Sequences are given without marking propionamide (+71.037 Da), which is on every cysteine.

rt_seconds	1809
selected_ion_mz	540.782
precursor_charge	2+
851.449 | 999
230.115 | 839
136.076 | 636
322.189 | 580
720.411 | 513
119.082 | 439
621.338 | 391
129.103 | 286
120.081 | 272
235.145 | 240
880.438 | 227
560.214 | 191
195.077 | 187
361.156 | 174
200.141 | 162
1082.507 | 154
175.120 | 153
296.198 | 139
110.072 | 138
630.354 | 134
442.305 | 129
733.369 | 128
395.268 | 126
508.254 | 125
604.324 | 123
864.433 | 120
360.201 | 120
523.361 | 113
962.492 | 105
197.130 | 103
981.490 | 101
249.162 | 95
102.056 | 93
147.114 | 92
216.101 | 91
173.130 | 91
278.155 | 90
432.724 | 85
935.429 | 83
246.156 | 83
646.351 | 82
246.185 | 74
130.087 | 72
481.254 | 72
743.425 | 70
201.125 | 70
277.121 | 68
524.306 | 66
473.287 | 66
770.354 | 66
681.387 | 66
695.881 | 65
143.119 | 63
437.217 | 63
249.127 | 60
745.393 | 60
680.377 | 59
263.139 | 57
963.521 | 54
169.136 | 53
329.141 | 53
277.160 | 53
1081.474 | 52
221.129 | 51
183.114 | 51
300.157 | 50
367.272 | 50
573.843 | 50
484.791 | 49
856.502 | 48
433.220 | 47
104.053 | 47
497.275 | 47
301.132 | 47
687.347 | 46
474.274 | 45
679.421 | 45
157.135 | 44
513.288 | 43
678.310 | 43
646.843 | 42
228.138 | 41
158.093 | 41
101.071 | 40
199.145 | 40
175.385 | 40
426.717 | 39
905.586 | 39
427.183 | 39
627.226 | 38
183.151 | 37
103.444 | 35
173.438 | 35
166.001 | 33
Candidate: TQMVLADFR, 99%
Calculated monoisotopic mass: 1079.5434 Da; Backbone bonds with an ion: 7 of 8; Order not fixed by the main ion series: T1-Q2
Assigned peaks: {"immonium Q": 101.071, "immonium M": 104.053, "immonium F": 120.081, "y1-NH3": 158.093, "y1": 175.120, "b2": 230.115, "internal LAD": 300.157, "y2": 322.189, "b3": 361.156, "y3": 437.217, "y8-H2O++": 481.254, "y4": 508.254, "y5": 621.338, "y6": 720.411, "y7": 851.449}

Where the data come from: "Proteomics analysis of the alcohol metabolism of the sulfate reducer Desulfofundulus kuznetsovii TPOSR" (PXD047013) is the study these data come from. The sample was prepared from Desulfofundulus sp. TPOSR. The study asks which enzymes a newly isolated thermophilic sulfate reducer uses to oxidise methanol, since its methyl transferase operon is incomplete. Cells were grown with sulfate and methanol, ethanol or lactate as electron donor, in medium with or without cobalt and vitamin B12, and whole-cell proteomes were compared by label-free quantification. Conditions of this sample: strain: TPOSR (DSM 110707); genome: GCF_011393055.1; material: cells; treatment: lactate (20 mM) as electron donor; time: mid-exponential phase. The enzyme used for digestion was trypsin. Fragmentation was carried out by HCD, with Orbitrap Exploris 480 as the instrument.